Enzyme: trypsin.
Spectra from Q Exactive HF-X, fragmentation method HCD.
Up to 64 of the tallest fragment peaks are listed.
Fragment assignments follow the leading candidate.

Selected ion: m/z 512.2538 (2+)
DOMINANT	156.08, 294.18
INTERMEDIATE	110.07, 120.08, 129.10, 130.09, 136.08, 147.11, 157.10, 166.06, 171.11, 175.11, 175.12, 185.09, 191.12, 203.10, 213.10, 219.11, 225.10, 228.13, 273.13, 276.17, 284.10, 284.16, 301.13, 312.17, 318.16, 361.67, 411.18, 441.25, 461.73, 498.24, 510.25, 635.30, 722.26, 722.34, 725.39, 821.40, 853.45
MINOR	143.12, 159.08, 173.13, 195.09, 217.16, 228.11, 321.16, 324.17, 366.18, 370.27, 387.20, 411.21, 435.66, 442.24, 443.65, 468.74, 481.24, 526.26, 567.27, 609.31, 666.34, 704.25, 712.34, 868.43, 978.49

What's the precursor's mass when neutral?
Neutral mass: 1022.493 Da; formula: (m/z − 1.00728) × 2.

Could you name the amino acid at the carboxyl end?
H (histidine).

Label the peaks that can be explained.
y(1)+ +H 156.08, y(2)+ +G 213.10, y(3)+ +V 312.17, y(4)+ +W 498.24, y(5)+ +H 635.30, y(5)++ 318.16, y(6)+ +S 722.34, y(6)++ 361.67, y(7)+ +V 821.40, y(7)++ 411.21, y(8)++ +T 461.73, b(2)+ +TT 203.10, b(5)+ +VSH 526.26, b(6)+ +W 712.34, b(8)+ +VG 868.43, y(2)-H2O+ 195.09, b(2)-H2O+ 185.09, b(3)-H2O+ 284.16, a(2)+ 175.11, int(VSH) 324.17, int(SHW) 411.18, int(VSHW) 510.25, immonium H 110.07

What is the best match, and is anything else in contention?
TTVSHWVGH
Match confidence: confident, 99%

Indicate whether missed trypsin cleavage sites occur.
Zero missed sites.

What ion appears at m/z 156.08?
At m/z 156.08: y(1)+, corresponding to the last residue (H), charge 1+.